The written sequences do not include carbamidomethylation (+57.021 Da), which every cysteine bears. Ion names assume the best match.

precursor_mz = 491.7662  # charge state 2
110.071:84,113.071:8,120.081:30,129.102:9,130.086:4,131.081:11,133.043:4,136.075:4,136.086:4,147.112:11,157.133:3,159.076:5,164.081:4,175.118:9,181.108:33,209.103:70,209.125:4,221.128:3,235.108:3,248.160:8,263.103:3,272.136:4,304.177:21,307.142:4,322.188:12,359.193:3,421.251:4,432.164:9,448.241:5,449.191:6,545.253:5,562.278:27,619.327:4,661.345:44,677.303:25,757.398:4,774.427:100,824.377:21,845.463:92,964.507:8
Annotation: 110.07 (imm. H), 133.04 (imm. C(cam)), 175.12 (y1), 181.11 (a2), 209.10 (b2), 272.14 (y2-NH3), 304.18 (b3-H2O), 322.19 (b3), 421.25 (b4), 432.16 (y3-NH3), 449.19 (y3), 545.25 (y4-NH3), 562.28 (y4), 661.35 (y5), 757.40 (y6-NH3), 774.43 (y6), 845.46 (y7)
First choice: HAIVICNR
Reliability: 99%
Theoretical neutral mass: 981.5178 Da
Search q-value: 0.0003
Precursor neutral mass: 981.518 Da

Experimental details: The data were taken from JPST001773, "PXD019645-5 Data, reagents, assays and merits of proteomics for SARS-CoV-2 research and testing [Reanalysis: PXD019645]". Digest: trypsin. These spectra were measured on Orbitrap Fusion Lumos.